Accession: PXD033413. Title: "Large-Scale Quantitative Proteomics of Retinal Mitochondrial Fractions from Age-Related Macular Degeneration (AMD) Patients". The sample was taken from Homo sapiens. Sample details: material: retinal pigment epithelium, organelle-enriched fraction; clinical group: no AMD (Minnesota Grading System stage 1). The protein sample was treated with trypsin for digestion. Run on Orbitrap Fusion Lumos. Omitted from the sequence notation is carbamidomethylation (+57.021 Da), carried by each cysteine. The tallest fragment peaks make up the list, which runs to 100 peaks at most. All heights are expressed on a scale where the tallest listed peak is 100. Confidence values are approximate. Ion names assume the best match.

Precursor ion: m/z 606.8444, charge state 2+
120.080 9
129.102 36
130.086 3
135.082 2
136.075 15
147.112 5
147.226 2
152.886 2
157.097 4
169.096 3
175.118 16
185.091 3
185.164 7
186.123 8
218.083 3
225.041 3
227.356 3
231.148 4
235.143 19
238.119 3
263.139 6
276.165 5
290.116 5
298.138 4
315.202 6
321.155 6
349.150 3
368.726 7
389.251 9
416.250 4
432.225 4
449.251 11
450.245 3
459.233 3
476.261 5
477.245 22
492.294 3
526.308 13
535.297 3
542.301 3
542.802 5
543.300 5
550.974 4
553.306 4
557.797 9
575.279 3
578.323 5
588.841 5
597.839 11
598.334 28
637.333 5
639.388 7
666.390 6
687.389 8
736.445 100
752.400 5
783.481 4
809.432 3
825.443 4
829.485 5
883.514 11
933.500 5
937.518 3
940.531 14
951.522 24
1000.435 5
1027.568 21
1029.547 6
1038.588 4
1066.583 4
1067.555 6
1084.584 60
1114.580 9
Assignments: y1+ = 175.118 | y2+ = 276.165 | y3+ = 389.251 | y4+ = 526.308 | y5+ = 639.388 | y6+ = 736.445 | y6++ = 368.726 | y7+ = 883.514 | y8+ = 940.531 | y9+ = 1027.568 | y10+ = 1084.584 | y10++ = 542.802 | b2+ = 186.123 | b5+ = 477.245 | b7+ = 687.389 | b9+ = 937.518 | y10-H2O+ = 1066.583 | y10-NH3+ = 1067.555 | b2-NH3+ = 169.096 | b5-H2O+ = 459.233 | a5+ = 449.251 | precursor-H2O++ = 597.839 | precursor-NH3++ = 598.334 | int GSGF = 349.150 | imm(F) = 120.080 | y10++ iso1 = 543.300
Potential peptides: {"KGSGFPIHLTR": 0.99}
Modified residues: none | Calculated mass: 1211.6775 Da | Intensity explained: 58% | Protein match: Cytochrome P450 7B1 (CYP7B1, O75881) | Position in protein: 333-343 | Protein's organism: Homo sapiens | Observed mass: 1211.674 Da | Residues whose order the peaks leave open: none
Apparently also in the isolation window: VYGDIIHTPAK [z=2] - y1+ = 147.112 | b2+ = 263.139 | y3+ = 315.202 | y4+ = 416.250 | y5+ = 553.306 | y6+ = 666.390 | y9+ = 951.522 | y10+ = 1114.580